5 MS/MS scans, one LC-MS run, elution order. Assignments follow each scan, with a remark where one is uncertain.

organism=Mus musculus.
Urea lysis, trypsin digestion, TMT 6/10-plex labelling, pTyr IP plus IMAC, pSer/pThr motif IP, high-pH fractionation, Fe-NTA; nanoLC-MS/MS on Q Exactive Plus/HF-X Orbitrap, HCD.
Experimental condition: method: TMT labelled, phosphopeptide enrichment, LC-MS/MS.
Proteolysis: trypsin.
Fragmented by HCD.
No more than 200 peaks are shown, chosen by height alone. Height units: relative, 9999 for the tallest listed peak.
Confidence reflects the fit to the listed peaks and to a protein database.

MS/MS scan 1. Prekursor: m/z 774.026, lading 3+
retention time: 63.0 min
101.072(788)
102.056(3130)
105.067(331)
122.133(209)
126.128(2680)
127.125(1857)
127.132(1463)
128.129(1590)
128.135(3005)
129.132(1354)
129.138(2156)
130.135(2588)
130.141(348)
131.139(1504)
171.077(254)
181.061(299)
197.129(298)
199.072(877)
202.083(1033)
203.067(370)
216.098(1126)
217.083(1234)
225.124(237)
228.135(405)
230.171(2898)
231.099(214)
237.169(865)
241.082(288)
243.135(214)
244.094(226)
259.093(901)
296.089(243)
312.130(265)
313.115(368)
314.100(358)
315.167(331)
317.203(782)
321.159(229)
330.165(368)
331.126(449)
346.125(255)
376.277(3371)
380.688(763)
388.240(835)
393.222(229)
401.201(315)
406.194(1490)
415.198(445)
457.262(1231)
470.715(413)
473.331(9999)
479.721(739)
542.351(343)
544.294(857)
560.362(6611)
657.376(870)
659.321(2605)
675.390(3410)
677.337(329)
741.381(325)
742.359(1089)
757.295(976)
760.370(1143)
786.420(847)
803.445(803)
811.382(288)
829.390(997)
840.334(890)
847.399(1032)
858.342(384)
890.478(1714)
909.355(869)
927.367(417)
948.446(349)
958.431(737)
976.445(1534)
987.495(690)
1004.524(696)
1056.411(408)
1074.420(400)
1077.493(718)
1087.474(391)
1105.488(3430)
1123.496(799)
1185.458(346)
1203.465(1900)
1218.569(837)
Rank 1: [TMT6plex]-SAS[Phospho]SDTSEELNSQDSPK[TMT6plex]
ID confidence: fairly confident
Close rivals: [TMT6plex]-SASS[Phospho]DTSEELNSQDSPK[TMT6plex], doubtful
Modifications: a TMT 6/10/11-plex tag on the N-terminus, phosphorylation on S3 and a TMT 6/10/11-plex tag on K17
Bond coverage: 13 of 16
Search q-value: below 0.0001
Neutral mass: 2319.056 Da
Interpreted peaks for the leading candidate: y1 (376.277) | y2 (473.331) | y2++ (237.169) | y3 (560.362) | y4 (675.390) | y5 (803.445) | y6 (890.478) | y7 (1004.524) | b1 (317.203) | b2 (388.240) | b5 (757.295) | b6 (858.342) | b8 (1074.420) | b9 (1203.465) | y3-H2O (542.351) | y4-H2O (657.376) | y5-NH3 (786.420) | y5-H2O++ (393.222) | y7-NH3 (987.495) | b3-H3PO4 (457.262) | b4-H3PO4 (544.294) | b5-H3PO4 (659.321) | b6-H3PO4 (760.370) | b6-H2O (840.334) | b7-H3PO4 (847.399) | b7-H2O (927.367) | b8-H3PO4 (976.445) | b8-H2O (1056.411) | b9-H3PO4 (1105.488) | b9-H2O (1185.458) | b10-H3PO4 (1218.569) | internal DT-H2O (199.072) | internal NS (202.083) | internal SD (203.067) | internal SQ (216.098) | internal DT (217.083) | internal EL-H2O (225.124) | internal LN (228.135) | internal EE-CO (231.099) | internal EE-H2O (241.082) | internal EL (243.135) | internal QD (244.094) | internal EE (259.093) | internal SQD-H2O (313.115) | internal LNS (315.167) | internal SQD (331.126) | internal SEE (346.125) | Imm-Q (101.072) | Imm-E (102.056) | intact tag (230.171) | reporter ion (126.128) | reporter ion (127.125) | reporter ion (127.132) | reporter ion (128.129) | reporter ion (128.135) | reporter ion (129.132) | reporter ion (129.138) | reporter ion (130.135) | reporter ion (130.141) | reporter ion (131.139)

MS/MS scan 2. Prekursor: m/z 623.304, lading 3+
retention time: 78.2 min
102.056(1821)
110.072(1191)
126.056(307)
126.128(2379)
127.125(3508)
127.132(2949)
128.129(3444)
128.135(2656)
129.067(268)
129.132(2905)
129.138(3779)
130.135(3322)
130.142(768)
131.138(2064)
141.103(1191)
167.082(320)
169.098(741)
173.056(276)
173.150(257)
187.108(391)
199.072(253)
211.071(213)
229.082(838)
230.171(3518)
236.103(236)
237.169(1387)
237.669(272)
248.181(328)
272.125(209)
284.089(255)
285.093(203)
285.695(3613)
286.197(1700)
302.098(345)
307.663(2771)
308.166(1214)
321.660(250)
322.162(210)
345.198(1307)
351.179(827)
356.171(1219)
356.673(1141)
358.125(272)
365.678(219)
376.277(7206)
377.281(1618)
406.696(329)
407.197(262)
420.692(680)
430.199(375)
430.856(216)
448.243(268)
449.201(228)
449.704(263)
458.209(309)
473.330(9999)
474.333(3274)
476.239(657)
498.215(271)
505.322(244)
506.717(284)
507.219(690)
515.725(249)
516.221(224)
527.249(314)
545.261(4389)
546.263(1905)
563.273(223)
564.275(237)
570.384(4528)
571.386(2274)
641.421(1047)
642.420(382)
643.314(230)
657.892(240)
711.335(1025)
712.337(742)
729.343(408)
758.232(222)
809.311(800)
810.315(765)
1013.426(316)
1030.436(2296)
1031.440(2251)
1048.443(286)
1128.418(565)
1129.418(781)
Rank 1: [TMT6plex]-DMS[Phospho]PSEGDVAPPK[TMT6plex]
ID confidence: confident
Modifications: a TMT 6/10/11-plex tag on the N-terminus, phosphorylation on S3 and a TMT 6/10/11-plex tag on K13
Bond coverage: 7 of 12
Neutral mass: 1866.890 Da
Interpreted peaks: y1 (376.277) | y2 (473.330) | y2++ (237.169) | y3 (570.384) | y3++ (285.695) | y4 (641.421) | b1 (345.198) | b2 (476.239) | b8 (1128.418) | b3-H3PO4 (545.261) | b5-H3PO4 (729.343) | b5-H2O (809.311) | b8-H3PO4 (1030.436) | a2 (448.243) | internal AP-CO (141.103) | internal AP (169.098) | internal GD (173.056) | internal GDV (272.125) | internal EGD-H2O (284.089) | internal EGD (302.098) | Imm-E (102.056) | intact tag (230.171) | reporter ion (126.128) | reporter ion (127.125) | reporter ion (127.132) | reporter ion (128.129) | reporter ion (128.135) | reporter ion (129.132) | reporter ion (129.138) | reporter ion (130.135) | reporter ion (130.142) | reporter ion (131.138) | y2++ 13C (237.669) | y3++ 13C (286.197) | y1 13C (377.281) | y2 13C (474.333) | b3-H3PO4 13C (546.263) | y3 13C (571.386) | y4 13C (642.420) | b5-H2O 13C (810.315) | b8-H3PO4 13C (1031.440) | b8 13C (1129.418)

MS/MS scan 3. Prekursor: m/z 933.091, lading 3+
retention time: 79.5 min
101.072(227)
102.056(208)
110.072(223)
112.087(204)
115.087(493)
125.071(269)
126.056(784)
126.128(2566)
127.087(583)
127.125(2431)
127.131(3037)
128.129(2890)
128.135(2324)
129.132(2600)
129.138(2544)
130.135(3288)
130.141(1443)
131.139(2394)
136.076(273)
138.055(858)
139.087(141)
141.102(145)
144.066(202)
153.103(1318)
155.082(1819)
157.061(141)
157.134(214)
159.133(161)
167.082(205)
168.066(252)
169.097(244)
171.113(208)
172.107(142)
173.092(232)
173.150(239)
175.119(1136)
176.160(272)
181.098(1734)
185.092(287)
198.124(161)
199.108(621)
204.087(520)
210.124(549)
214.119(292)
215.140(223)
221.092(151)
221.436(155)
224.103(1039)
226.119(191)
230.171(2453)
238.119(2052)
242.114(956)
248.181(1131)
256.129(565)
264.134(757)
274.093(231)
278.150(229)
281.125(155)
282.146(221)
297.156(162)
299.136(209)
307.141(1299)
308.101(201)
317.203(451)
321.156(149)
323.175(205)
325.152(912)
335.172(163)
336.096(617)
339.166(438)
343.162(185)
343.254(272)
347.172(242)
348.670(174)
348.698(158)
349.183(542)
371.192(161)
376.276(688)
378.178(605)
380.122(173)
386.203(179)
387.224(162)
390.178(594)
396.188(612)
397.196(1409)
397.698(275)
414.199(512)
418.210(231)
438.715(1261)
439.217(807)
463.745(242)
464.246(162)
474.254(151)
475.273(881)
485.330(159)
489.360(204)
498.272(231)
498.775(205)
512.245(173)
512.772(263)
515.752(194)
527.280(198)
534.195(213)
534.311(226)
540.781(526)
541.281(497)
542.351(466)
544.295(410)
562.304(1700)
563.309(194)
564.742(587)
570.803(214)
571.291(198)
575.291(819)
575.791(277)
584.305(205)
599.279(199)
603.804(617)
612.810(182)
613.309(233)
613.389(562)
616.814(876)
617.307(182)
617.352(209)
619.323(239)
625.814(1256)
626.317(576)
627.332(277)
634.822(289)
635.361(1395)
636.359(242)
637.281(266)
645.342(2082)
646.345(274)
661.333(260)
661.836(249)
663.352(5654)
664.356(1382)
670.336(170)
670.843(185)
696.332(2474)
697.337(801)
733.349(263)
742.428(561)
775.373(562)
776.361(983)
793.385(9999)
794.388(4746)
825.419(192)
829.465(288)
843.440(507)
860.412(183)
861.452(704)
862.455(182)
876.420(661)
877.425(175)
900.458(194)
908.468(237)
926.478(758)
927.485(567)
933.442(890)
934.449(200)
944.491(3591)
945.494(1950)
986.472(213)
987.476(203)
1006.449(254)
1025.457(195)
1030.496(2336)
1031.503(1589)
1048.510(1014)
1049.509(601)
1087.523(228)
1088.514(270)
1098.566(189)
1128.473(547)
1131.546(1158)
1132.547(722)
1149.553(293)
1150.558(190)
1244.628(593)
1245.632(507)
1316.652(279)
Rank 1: [TMT6plex]-SGTSTPTT[Phospho]PGSTAITPGT[Phospho]PPSYSSR
ID confidence: leaning
Close rivals: [TMT6plex]-SGTSTPTTPGS[Phospho]TAITPGT[Phospho]PPSYSSR, doubtful; [TMT6plex]-SGTSTPTTPGST[Phospho]AITPGT[Phospho]PPSYSSR, doubtful
Neutral mass: 2796.251 Da
Interpreted peaks for the leading candidate: y1 (175.119) | y3 (349.183) | y4 (512.245) | y5 (599.279) | y6 (696.332) | y6++ (348.670) | y7 (793.385) | y7++ (397.196) | y10 (1128.473) | y10++ (564.742) | b1 (317.203) | b3 (475.273) | b4 (562.304) | b5 (663.352) | b7 (861.452) | y7-H2O (775.373) | y7-NH3 (776.361) | y8-H3PO4 (876.420) | y8-H3PO4++ (438.715) | y10-H3PO4 (1030.496) | y10-H3PO4++ (515.752) | y11-H3PO4 (1131.546) | y12-H3PO4 (1244.628) | b4-H2O (544.295) | b5-H2O (645.342) | b7-H2O (843.440) | b8-H3PO4 (944.491) | b10-H3PO4 (1098.566) | a4 (534.311) | a5 (635.361) | internal PG-CO (127.087) | internal PG (155.082) | internal PS-H2O (167.082) | internal TP-CO (171.113) | internal TA (173.092) | internal TP-H2O (181.098) | internal PS (185.092) | internal TP (199.108) | internal IT (215.140) | internal PGS-H2O (224.103) | internal TPG-H2O (238.119) | internal PGS (242.114) | internal TPG (256.129) | internal PPS-H2O (264.134) | internal PPS (282.146) | internal T[Phospho]PG (336.096) | internal PGST (343.162) | internal PTT[Phospho] (380.122) | internal TAIT (387.224) | internal PGSTA (414.199) | internal PGSTAI (527.280) | internal PTT[Phospho]PG (534.195) | Imm-R-NH3 (112.087) | Imm-Y (136.076) | intact tag (230.171) | reporter ion (126.128) | reporter ion (127.125) | reporter ion (127.131) | reporter ion (128.129) | reporter ion (128.135) | reporter ion (129.132) | reporter ion (129.138) | reporter ion (130.135) | reporter ion (130.141) | reporter ion (131.139) | y7++ 13C (397.698) | y8-H3PO4++ 13C (439.217) | b4 13C (563.309) | a5 13C (636.359) | b5-H2O 13C (646.345) | b5 13C (664.356) | y6 13C (697.337) | y7 13C (794.388) | b7 13C (862.455) | y8-H3PO4 13C (877.425) | b8-H3PO4 13C (945.494) | y10-H3PO4 13C (1031.503) | y11-H3PO4 13C (1132.547) | y12-H3PO4 13C (1245.632)

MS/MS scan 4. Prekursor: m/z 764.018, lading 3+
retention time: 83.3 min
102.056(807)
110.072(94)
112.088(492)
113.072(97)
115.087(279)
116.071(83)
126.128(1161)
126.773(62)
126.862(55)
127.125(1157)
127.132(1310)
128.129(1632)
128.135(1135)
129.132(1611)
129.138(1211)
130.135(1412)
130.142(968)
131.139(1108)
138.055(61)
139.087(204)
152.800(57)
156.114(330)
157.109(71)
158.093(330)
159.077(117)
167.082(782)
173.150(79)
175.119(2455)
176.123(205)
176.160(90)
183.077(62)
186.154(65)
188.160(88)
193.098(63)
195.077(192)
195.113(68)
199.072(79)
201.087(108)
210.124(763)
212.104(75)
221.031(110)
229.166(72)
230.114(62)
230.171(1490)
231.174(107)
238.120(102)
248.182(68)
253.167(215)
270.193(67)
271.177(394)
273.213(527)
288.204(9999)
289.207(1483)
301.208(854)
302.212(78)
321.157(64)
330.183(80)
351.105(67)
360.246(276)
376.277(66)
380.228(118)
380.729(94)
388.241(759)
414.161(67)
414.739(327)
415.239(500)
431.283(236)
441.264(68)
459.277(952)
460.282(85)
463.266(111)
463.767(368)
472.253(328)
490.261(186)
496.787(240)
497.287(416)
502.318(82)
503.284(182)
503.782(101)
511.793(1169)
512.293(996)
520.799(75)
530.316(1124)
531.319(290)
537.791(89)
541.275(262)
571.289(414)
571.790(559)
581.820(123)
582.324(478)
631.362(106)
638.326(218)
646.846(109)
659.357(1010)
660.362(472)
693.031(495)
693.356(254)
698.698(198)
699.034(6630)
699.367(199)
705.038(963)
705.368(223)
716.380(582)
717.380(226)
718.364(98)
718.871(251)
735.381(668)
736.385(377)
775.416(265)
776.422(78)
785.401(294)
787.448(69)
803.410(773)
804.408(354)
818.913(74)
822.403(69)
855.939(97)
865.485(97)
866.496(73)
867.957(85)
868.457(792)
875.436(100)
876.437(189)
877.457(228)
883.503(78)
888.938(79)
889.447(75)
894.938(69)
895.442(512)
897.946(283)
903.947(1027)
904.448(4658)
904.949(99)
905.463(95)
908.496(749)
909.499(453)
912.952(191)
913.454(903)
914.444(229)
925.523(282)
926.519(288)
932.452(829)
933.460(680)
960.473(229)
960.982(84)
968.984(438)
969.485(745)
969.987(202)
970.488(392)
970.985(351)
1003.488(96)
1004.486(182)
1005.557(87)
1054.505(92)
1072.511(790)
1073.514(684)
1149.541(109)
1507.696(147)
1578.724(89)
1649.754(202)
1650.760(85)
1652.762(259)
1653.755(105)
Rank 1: [TMT6plex]-ASAAEGSEAS[Phospho]PPS[Phospho]LRSDLR
ID confidence: fairly confident
Close rivals: [TMT6plex]-ASAAEGSEAS[Phospho]PPSLRS[Phospho]DLR, doubtful
Modifications: a TMT 6/10/11-plex tag on the N-terminus, phosphorylation on S10 and phosphorylation on S13
Bond coverage: 13 of 18
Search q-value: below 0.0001
Neutral mass: 2289.032 Da
Interpreted peaks for the leading candidate: y1 (175.119) | y2 (288.204) | y4 (490.261) | y6++ (380.228) | b1 (301.208) | b2 (388.241) | b3 (459.277) | b4 (530.316) | b5 (659.357) | b6 (716.380) | b7 (803.410) | b8 (932.452) | b9 (1003.488) | y1-H2O (157.109) | y1-NH3 (158.093) | y2-H2O (270.193) | y2-NH3 (271.177) | y4-H2O (472.253) | y7-H3PO4++ (414.739) | y8-H3PO4 (925.523) | y8-H3PO4++ (463.266) | y9-H3PO4++ (511.793) | b3-H2O (441.264) | b7-H2O (785.401) | b8-H2O (914.444) | b10-H3PO4 (1072.511) | a1 (273.213) | a2 (360.246) | a3 (431.283) | a4 (502.318) | a5 (631.362) | a7 (775.416) | internal SA (159.077) | internal AE-H2O (183.077) | internal PP (195.113) | internal AE (201.087) | internal SAA-H2O (212.104) | internal SAA (230.114) | Imm-E (102.056) | Imm-R-NH3 (112.088) | intact tag (230.171) | reporter ion (126.128) | reporter ion (127.125) | reporter ion (127.132) | reporter ion (128.129) | reporter ion (128.135) | reporter ion (129.132) | reporter ion (129.138) | reporter ion (130.135) | reporter ion (130.142) | reporter ion (131.139) | y1 13C (176.123) | intact tag 13C (231.174) | y2 13C (289.207) | b1 13C (302.212) | y6++ 13C (380.729) | b3 13C (460.282) | y9-H3PO4++ 13C (512.293) | b4 13C (531.319) | b5 13C (660.362) | b6 13C (717.380) | a7 13C (776.422) | b7 13C (804.408) | y8-H3PO4 13C (926.519) | b8 13C (933.460) | b10-H3PO4 13C (1073.514)

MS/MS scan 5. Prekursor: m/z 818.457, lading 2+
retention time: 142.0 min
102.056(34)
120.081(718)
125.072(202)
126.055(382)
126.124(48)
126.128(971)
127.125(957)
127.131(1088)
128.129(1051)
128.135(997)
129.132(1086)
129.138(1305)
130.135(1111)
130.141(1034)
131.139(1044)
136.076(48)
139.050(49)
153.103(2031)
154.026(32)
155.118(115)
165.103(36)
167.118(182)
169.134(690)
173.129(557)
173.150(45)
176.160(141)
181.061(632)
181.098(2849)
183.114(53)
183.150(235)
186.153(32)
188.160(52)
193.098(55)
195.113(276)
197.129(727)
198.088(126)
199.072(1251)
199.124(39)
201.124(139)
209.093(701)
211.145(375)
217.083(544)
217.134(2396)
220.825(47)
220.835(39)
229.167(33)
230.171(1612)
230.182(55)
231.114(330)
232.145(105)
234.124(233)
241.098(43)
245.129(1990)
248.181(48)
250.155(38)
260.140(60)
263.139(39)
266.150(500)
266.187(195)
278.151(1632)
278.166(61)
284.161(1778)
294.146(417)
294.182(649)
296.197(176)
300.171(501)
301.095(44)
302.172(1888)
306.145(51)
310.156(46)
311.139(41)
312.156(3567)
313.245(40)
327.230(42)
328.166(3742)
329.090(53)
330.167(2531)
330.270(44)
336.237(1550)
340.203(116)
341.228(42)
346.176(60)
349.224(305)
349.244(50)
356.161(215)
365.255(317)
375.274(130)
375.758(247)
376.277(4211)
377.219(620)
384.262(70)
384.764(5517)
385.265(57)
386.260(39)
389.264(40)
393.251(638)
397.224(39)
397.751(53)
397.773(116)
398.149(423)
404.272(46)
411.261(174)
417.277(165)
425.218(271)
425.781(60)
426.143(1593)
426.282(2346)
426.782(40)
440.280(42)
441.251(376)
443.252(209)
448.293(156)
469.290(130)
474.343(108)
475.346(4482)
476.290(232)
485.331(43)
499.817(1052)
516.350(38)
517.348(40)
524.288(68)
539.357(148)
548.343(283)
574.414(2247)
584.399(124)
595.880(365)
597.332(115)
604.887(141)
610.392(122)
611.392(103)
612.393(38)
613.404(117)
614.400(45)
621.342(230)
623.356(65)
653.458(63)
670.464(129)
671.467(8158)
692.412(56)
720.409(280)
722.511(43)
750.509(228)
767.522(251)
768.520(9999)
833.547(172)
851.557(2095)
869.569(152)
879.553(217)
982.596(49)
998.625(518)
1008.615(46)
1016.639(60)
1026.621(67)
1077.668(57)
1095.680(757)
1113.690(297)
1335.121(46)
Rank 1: [Acetyl]-SSILPFT[Phospho]PPVVK[TMT6plex]
ID confidence: confident
Modifications: acetylation on the N-terminus, phosphorylation on T7 and a TMT 6/10/11-plex tag on K12
Bond coverage: 8 of 11
Neutral mass: 1634.899 Da
Interpreted peaks: y1 (376.277) | y2 (475.346) | y3 (574.414) | y4 (671.467) | y5 (768.520) | y8++ (597.332) | b2 (217.083) | b3 (330.167) | b4 (443.252) | y4-H2O (653.458) | y6-H3PO4 (851.557) | y6-H3PO4++ (426.282) | y7-H3PO4 (998.625) | y7-H3PO4++ (499.817) | y8-H3PO4 (1095.680) | y8-H3PO4++ (548.343) | y9-H3PO4++ (604.887) | b2-H2O (199.072) | b3-H2O (312.156) | a1 (102.056) | a3 (302.172) | internal PP-CO (167.118) | internal PV-CO (169.134) | internal SI-CO (173.129) | internal SI-H2O (183.114) | internal LP-CO (183.150) | internal PP (195.113) | internal PV (197.129) | internal SI (201.124) | internal LP (211.145) | internal PF-CO (217.134) | internal PF (245.129) | internal PPV (294.182) | internal PVV (296.197) | internal FT[Phospho]-CO (301.095) | internal FT[Phospho] (329.090) | internal PPVV (393.251) | internal SILP (411.261) | internal PFT[Phospho] (426.143) | Imm-F (120.081) | intact tag (230.171) | reporter ion (126.124) | reporter ion (126.128) | reporter ion (127.125) | reporter ion (127.131) | reporter ion (128.129) | reporter ion (128.135) | reporter ion (129.132) | reporter ion (129.138) | reporter ion (130.135) | reporter ion (130.141) | reporter ion (131.139) | y6-H3PO4++ 13C (426.782)